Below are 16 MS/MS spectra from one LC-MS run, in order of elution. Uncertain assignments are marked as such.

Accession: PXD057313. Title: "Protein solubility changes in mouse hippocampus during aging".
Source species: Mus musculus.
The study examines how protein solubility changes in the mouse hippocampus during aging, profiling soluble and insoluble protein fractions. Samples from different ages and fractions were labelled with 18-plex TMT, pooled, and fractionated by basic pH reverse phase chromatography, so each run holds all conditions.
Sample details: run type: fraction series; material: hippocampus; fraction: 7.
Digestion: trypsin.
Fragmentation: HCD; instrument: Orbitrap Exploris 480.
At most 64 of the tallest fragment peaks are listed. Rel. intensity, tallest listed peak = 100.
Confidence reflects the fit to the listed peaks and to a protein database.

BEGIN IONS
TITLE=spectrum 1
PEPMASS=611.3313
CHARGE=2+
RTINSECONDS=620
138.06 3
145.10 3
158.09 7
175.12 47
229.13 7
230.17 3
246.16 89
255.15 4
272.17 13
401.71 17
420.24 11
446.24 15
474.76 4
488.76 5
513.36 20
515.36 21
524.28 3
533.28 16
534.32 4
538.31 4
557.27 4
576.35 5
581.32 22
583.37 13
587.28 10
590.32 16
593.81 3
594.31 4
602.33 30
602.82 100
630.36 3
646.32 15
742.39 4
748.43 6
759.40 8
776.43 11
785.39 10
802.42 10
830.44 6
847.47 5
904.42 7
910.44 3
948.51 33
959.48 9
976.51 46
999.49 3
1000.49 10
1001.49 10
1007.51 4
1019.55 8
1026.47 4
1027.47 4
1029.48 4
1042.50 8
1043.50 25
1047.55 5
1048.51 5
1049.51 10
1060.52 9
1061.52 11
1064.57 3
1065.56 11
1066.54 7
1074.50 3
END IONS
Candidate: (+304.21)-DRAEAEAR
Confidence: high, 98%
Next best: none found
PTMs: a TMTpro tag on the N-terminus
Identified fragments: y1 (175.12); y2 (246.16); y4 (446.24); y6 (646.32); y7 (802.42); y7²⁺ (401.71); b1 (420.24); b2 (576.35); b4 (776.43); b5 (847.47); b6 (976.51); b6²⁺ (488.76); b7 (1047.55); b7²⁺ (524.28); y1-NH3 (158.09); y2-NH3 (229.13); y5-H2O (557.27); y7-NH3 (785.39); b3-NH3 (630.36); b4-NH3 (759.40); b5-NH3 (830.44); b6-NH3 (959.48); a4 (748.43); a6 (948.51); a7 (1019.55); p-H2O²⁺ (602.33); p-NH3²⁺ (602.82)

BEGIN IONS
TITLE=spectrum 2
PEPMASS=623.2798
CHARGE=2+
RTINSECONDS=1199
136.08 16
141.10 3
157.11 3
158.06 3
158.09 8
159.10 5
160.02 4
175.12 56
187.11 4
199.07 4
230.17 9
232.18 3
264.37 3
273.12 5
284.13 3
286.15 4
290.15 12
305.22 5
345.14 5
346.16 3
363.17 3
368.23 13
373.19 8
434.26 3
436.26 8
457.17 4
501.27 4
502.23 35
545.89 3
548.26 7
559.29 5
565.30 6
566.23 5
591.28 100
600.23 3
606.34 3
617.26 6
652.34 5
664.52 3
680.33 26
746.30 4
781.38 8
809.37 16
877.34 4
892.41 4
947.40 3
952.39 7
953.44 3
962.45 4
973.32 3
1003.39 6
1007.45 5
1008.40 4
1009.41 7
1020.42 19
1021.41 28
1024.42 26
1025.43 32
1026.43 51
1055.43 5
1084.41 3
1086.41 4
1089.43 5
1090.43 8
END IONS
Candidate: (+304.21)-MEDEM(+15.99)DR
Confidence: high, 99%
Next best: none found
PTMs: a TMTpro tag on the N-terminus and oxidation on M5 | Protein: Vacuolar protein sorting-associated protein 51 homolog (Vps51, Q3UVL4)
Identified fragments: y1 (175.12); y2 (290.15); y4 (566.23); b1 (436.26); b2 (565.30); b3 (680.33); b4 (809.37); y1-H2O (157.11); y1-NH3 (158.09); y2-NH3 (273.12); y3-CH4SO (373.19); y4-CH4SO (502.23); y5-CH4SO (617.26); y6-CH4SO (746.30); b5-CH4SO (892.41); b6-CH4SO (1007.45); a3 (652.34); a4 (781.38); p-CH4SO²⁺ (591.28); tag ion (305.22)

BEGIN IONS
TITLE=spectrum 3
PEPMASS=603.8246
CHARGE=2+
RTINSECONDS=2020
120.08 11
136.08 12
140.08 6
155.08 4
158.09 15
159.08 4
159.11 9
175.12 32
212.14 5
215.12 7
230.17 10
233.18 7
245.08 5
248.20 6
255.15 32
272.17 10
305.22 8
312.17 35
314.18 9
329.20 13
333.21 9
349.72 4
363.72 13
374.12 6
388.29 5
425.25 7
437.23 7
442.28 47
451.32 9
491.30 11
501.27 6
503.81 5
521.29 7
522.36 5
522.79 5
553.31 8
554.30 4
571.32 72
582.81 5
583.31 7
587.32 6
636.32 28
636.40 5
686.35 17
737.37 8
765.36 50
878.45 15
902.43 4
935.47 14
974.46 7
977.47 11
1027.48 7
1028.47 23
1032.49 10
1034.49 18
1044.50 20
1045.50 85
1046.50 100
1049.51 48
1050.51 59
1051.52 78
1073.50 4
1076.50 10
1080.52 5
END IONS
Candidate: (+304.21)-SEDELGPR
Confidence: high, 99%
Next best: none found
PTMs: a TMTpro tag on the N-terminus
Identified fragments: y1 (175.12); y2 (272.17); y3 (329.20); y4 (442.28); y5 (571.32); y6 (686.35); b2 (521.29); b3 (636.32); b4 (765.36); b5 (878.45); b6 (935.47); y1-NH3 (158.09); y2-NH3 (255.15); y3-NH3 (312.17); y4-NH3 (425.25); y5-H2O (553.31); y5-NH3 (554.30); a4 (737.37); int. EDE (374.12); tag ion (305.22)

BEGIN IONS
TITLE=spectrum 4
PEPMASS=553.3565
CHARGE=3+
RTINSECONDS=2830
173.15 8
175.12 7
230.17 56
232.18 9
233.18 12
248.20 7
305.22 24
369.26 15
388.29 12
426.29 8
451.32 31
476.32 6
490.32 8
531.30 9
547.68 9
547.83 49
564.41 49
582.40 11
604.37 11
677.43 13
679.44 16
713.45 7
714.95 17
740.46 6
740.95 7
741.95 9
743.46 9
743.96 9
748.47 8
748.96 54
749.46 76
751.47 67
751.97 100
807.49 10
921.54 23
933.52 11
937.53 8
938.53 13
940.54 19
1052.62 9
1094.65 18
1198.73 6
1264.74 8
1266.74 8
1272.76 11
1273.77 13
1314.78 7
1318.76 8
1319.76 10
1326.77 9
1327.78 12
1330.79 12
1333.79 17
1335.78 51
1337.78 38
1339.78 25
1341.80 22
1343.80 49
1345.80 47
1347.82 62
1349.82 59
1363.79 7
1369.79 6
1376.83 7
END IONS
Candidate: (+304.21)-NK(+304.21)AGDLK(+304.21)
Confidence: medium, 70%
Next best: (+304.21)-K(+304.21)NAGDLK(+304.21) [very low, 10%]; other [very low, 20%]
The peaks leave doubt about the order of one residue pair.
Identified fragments for the first candidate: y1 (451.32); y2 (564.41); y3 (679.44); y5 (807.49); b2²⁺ (426.29); b4²⁺ (490.32); b5 (1094.65); b5²⁺ (547.83); b6²⁺ (604.37); p-NH3³⁺ (547.68); tag ion (305.22)

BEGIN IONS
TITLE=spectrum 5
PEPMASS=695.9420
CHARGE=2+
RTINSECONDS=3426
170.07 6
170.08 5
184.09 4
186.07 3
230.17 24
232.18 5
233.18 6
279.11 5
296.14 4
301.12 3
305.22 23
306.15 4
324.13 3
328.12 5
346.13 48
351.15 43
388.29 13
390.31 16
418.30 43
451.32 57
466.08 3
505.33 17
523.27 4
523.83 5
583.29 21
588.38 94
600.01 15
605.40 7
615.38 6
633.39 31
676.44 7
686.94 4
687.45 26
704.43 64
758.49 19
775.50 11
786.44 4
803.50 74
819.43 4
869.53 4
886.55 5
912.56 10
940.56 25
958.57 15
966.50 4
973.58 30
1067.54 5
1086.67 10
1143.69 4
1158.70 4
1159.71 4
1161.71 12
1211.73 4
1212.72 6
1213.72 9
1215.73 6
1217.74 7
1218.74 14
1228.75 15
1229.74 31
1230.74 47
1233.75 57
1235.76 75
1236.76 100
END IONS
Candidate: (+304.21)-LSQAVHK(+304.21)
Confidence: high, 99%
Next best: none found
PTMs: a TMTpro tag on the N-terminus and a TMTpro tag on K7
Identified fragments: y1 (451.32); y2 (588.38); y3 (687.45); y4 (758.49); y5 (886.55); y6 (973.58); b1 (418.30); b2 (505.33); b3 (633.39); b4 (704.43); b5 (803.50); b6 (940.56); y5-NH3 (869.53); b3-H2O (615.38); a1 (390.31); a3 (605.40); a4 (676.44); a5 (775.50); a6 (912.56); p-H2O²⁺ (686.94); tag ion (305.22)

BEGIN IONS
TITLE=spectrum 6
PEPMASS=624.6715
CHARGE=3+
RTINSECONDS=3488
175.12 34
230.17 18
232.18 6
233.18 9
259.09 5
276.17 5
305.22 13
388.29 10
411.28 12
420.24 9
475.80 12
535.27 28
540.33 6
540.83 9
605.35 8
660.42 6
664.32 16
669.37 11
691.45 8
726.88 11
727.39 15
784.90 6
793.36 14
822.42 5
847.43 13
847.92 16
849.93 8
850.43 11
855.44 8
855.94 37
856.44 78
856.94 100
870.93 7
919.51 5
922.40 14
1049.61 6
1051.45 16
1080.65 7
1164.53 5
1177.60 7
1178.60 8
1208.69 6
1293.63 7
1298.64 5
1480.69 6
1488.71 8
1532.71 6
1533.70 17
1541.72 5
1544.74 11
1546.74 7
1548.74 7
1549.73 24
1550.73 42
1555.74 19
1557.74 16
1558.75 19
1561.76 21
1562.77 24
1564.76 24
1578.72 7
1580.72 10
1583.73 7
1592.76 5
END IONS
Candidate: (+304.21)-DDEEEELK(+304.21)TR
Confidence: high, 99%
Next best: none found
PTMs: a TMTpro tag on the N-terminus and a TMTpro tag on K8 | Protein: Beta-catenin-like protein 1 (Ctnnbl1, Q9CWL8)
Identified fragments: y1 (175.12); y2 (276.17); y4²⁺ (411.28); y5²⁺ (475.80); y6²⁺ (540.33); y7 (1208.69); y8²⁺ (669.37); y9²⁺ (726.88); b1 (420.24); b2 (535.27); b3 (664.32); b4 (793.36); b5 (922.40); b6 (1051.45); b7 (1164.53); y3-NH3 (691.45); tag ion (305.22); y9²⁺ 13C (727.39)

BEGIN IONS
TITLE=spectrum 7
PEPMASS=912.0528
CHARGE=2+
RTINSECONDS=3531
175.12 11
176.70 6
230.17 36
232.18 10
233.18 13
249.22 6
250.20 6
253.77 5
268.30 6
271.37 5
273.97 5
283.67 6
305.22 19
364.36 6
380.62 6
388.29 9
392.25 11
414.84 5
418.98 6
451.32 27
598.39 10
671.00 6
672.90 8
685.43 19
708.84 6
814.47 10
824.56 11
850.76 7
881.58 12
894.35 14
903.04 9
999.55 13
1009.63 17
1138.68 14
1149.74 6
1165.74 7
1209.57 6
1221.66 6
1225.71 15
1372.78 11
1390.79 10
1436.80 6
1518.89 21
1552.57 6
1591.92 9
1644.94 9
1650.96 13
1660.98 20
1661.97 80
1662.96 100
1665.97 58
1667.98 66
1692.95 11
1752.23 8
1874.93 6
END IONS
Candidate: (+304.21)-SK(+304.21)GQESFK(+304.21)
Confidence: high, 99%
Next best: none found
PTMs: a TMTpro tag on the N-terminus, a TMTpro tag on K2 and a TMTpro tag on K8 | Protein: Nucleophosmin (Npm1, Q61937)
Identified fragments: y1 (451.32); y2 (598.39); y3 (685.43); y4 (814.47); y6 (999.55); b1 (392.25); b2 (824.56); b3 (881.58); b4 (1009.63); b5 (1138.68); b6 (1225.71); b7 (1372.78); p-H2O²⁺ (903.04); tag ion (305.22)

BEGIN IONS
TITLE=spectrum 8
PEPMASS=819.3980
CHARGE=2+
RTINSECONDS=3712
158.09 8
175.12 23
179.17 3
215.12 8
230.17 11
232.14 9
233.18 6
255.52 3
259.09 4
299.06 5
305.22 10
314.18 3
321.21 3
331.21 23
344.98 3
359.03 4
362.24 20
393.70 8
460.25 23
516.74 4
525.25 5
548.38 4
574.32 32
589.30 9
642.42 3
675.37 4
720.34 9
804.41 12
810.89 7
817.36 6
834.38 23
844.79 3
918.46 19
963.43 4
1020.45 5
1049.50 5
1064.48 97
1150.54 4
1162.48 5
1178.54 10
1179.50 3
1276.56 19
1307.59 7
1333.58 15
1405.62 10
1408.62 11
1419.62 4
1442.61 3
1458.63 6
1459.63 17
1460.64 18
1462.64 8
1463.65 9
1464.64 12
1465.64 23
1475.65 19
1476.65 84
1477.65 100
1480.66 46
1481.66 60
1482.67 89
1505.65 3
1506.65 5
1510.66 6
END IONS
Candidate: (+304.21)-GPDTENMEEVGR
Confidence: high, 99%
Next best: none found
PTMs: a TMTpro tag on the N-terminus | Protein: Multiple epidermal growth factor-like domains protein 8 (Megf8, P60882)
Identified fragments: y1 (175.12); y2 (232.14); y3 (331.21); y4 (460.25); y5 (589.30); y6 (720.34); y7 (834.38); y8 (963.43); y9 (1064.48); y10 (1179.50); y11 (1276.56); b1 (362.24); b3 (574.32); b4 (675.37); b5 (804.41); b6 (918.46); b7 (1049.50); b8 (1178.54); b9 (1307.59); y1-NH3 (158.09); y2-NH3 (215.12); y3-NH3 (314.18); y7-NH3 (817.36); y10-NH3 (1162.48); a8 (1150.54); p-NH3²⁺ (810.89); tag ion (305.22)

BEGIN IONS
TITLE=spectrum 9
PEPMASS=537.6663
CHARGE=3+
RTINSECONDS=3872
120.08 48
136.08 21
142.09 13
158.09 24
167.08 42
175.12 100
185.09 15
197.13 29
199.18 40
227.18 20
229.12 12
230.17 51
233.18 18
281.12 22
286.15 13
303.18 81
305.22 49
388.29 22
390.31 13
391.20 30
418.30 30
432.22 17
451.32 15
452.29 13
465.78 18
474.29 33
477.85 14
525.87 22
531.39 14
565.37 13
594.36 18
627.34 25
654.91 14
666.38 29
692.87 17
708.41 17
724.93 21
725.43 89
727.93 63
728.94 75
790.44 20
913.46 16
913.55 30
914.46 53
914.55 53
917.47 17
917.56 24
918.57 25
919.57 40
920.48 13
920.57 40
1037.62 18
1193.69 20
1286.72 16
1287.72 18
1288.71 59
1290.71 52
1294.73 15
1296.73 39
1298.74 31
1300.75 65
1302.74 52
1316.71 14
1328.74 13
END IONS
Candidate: (+304.21)-ILSK(+304.21)EEQR
Confidence: high, 99%
Next best: none found
PTMs: a TMTpro tag on the N-terminus and a TMTpro tag on K4 | Protein: Mitochondrial inner membrane m-AAA protease component paraplegin (Spg7, Q3ULF4)
Identified fragments: y1 (175.12); y2 (303.18); y3 (432.22); y7 (1193.69); b1 (418.30); b2 (531.39); b4²⁺ (525.87); b6²⁺ (654.91); y1-NH3 (158.09); y2-NH3 (286.15); a1 (390.31); tag ion (305.22)

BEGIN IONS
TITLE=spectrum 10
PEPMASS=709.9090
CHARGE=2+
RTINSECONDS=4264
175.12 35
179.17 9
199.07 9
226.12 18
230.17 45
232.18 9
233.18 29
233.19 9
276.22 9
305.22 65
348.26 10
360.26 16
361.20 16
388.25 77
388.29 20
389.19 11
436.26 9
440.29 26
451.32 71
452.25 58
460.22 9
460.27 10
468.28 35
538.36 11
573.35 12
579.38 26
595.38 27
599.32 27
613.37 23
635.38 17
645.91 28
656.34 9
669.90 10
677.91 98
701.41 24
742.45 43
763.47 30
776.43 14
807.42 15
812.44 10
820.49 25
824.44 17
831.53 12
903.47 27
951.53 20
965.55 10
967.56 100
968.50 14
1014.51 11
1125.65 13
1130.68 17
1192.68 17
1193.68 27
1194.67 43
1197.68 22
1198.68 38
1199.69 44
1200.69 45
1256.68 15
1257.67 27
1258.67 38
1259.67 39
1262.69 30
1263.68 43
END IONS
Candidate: (+304.21)-YMGPAGSK(+304.21)
Confidence: high, 99%
Next best: none found
PTMs: a TMTpro tag on the N-terminus and a TMTpro tag on K8 | Protein: DNA mismatch repair protein Msh2 (Msh2, P43247)
Identified fragments: y1 (451.32); y2 (538.36); y3 (595.38); y5 (763.47); y6 (820.49); y7 (951.53); b1 (468.28); b2 (599.32); b3 (656.34); b5 (824.44); b7 (968.50); a1 (440.29); tag ion (305.22)

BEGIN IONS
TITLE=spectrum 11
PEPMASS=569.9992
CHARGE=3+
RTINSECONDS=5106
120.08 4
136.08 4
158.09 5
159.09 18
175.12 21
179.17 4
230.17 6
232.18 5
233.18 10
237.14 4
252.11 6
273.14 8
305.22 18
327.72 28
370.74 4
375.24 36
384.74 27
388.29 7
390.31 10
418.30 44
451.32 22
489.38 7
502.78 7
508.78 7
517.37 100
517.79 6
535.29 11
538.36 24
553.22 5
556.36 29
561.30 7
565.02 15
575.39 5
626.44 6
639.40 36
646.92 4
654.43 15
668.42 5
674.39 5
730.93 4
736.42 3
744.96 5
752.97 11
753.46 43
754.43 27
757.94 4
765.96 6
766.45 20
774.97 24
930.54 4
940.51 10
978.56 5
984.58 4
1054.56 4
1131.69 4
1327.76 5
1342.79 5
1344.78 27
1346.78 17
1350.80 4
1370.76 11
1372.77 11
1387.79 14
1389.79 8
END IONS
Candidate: (+304.21)-IVHNWDTSK(+304.21)
Confidence: high, 99%
Next best: none found
PTMs: a TMTpro tag on the N-terminus and a TMTpro tag on K9 | Protein: Pleckstrin homology domain-containing family M member 3 (Plekhm3, Q8BM47)
Identified fragments: y1 (451.32); y2 (538.36); y3 (639.40); y4 (754.43); y5 (940.51); y6 (1054.56); b1 (418.30); b2 (517.37); b3 (654.43); b3²⁺ (327.72); b4²⁺ (384.74); b6²⁺ (535.29); y4-H2O (736.42); a1 (390.31); a2 (489.38); a3 (626.44); int. VH (237.14); int. HN (252.11); int. HNWD (553.22); immonium W (159.09); tag ion (305.22)

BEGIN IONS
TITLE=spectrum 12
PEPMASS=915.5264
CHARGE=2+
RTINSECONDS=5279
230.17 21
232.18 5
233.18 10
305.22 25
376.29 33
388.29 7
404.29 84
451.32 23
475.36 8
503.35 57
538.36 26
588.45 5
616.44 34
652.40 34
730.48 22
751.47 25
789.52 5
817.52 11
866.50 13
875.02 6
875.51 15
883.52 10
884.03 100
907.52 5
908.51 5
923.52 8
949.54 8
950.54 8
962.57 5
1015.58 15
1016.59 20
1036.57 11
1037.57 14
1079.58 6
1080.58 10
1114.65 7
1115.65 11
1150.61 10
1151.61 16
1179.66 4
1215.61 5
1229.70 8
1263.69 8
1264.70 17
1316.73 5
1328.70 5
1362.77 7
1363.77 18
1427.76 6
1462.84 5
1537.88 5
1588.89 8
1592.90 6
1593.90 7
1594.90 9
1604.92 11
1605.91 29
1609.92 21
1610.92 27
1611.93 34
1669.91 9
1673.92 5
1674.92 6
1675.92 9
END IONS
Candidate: (+304.21)-VVLNSM(+15.99)DVNSK(+304.21)
Confidence: high, 99%
Next best: none found
PTMs: a TMTpro tag on the N-terminus, oxidation on M6 and a TMTpro tag on K11 | Protein: Tyrosine-protein phosphatase non-receptor type substrate 1 (Sirpa, P97797)
Identified fragments: y1 (451.32); y2 (538.36); y3 (652.40); y4 (751.47); y5 (866.50); b1 (404.29); b2 (503.35); b3 (616.44); b4 (730.48); b5 (817.52); b7 (1079.58); y6-CH4SO (949.54); y7-CH4SO (1036.57); y8-CH4SO (1150.61); y9-CH4SO (1263.69); y10-CH4SO (1362.77); b7-CH4SO (1015.58); b8-CH4SO (1114.65); a1 (376.29); a2 (475.36); a3 (588.45); a5 (789.52); p-CH4SO²⁺ (883.52); tag ion (305.22); y6-CH4SO 13C (950.54)

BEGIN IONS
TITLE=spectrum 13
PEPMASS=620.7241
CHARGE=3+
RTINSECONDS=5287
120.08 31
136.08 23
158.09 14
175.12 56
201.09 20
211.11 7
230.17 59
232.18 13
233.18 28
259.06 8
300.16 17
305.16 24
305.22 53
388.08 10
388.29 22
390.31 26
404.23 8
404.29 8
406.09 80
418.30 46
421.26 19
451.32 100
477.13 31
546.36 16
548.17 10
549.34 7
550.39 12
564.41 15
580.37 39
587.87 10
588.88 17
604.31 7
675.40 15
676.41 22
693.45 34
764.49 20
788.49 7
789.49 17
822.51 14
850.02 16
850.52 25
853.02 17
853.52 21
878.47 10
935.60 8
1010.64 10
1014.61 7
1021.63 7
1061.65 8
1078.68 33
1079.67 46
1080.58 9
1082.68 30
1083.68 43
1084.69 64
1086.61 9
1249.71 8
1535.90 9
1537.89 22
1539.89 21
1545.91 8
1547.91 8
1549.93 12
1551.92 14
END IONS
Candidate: (+304.21)-LMEAEK(+304.21)VK(+304.21)
Confidence: fairly high, 90%
Next best: none found
PTMs: a TMTpro tag on the N-terminus, a TMTpro tag on K6 and a TMTpro tag on K8
Identified fragments: y1 (451.32); y2 (550.39); b1 (418.30); b2 (549.34); b5 (878.47); a1 (390.31); tag ion (305.22)

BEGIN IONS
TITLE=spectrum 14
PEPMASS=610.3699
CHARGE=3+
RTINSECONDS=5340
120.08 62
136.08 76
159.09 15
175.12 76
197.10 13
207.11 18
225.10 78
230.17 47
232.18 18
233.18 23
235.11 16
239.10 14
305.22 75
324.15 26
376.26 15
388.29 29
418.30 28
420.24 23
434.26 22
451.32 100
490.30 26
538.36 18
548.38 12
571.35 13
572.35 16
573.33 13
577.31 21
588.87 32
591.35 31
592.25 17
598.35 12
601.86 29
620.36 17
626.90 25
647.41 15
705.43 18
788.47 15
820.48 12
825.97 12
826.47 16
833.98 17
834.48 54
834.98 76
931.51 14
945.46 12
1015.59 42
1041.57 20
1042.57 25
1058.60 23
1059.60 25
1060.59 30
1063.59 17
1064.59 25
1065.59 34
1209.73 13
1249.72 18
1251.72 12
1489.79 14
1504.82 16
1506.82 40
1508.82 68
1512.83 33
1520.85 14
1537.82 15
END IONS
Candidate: (+304.21)-DVTLSK(+304.21)PSFAR
Confidence: fairly high, 90%
Next best: none found
PTMs: a TMTpro tag on the N-terminus and a TMTpro tag on K6 | Protein: Zinc finger CCCH domain-containing protein 4 (Zc3h4, Q6ZPZ3)
Identified fragments: y1 (175.12); y5 (577.31); y8 (1209.73); y10²⁺ (705.43); b1 (420.24); b3 (620.36); b5 (820.48); b6²⁺ (626.90); immonium F (120.08); tag ion (305.22)

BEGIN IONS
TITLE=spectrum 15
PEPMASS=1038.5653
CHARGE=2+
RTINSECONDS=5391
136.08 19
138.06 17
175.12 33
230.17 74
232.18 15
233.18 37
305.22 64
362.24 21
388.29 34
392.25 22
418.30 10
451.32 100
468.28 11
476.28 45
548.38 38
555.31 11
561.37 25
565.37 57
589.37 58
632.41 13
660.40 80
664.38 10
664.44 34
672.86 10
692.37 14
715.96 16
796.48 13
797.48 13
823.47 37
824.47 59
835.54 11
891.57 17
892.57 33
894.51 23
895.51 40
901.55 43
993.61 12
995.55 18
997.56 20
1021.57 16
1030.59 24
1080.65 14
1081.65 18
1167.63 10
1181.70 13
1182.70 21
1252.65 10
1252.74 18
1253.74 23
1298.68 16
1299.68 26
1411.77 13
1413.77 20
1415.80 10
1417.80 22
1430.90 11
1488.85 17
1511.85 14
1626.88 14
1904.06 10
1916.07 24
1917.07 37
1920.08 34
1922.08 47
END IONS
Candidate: (+304.21)-YSHISMLDYNPK(+304.21)
Confidence: fairly high, 90%
Next best: none found
PTMs: a TMTpro tag on the N-terminus and a TMTpro tag on K12 | Protein: Noelin (Olfm1, O88998)
Identified fragments: y1 (451.32); y2 (548.38); b1 (468.28); b2 (555.31); b3 (692.37); a3 (664.38); immonium Y (136.08); tag ion (305.22)

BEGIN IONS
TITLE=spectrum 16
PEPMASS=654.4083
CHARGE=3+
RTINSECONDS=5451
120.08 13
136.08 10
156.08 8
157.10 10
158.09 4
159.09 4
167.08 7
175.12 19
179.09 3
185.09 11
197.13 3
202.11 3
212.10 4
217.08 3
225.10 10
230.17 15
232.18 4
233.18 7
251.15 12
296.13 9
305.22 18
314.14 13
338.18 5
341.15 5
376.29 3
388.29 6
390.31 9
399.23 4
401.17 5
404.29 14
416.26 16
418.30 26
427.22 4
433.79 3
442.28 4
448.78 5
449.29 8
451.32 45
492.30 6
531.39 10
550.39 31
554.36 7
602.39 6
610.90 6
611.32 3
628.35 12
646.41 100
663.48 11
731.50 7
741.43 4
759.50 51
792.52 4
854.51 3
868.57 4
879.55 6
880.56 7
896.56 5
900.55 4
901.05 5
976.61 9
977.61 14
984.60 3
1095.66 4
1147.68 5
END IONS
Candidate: (+304.21)-K(+304.21)ELQLIPDQLR
Confidence: fairly high, 90%
Next best: none found
PTMs: a TMTpro tag on the N-terminus and a TMTpro tag on K1 | Protein: Nuclear pore complex protein Nup88 (Nup88, Q8CEC0)
Identified fragments: y1 (175.12); y3 (416.26); y5 (628.35); y6 (741.43); y7 (854.51); y9 (1095.66); b2²⁺ (433.79); b4²⁺ (554.36); b5²⁺ (610.90); y1-NH3 (158.09); y5-NH3 (611.32); b5-NH3²⁺ (602.39); tag ion (305.22)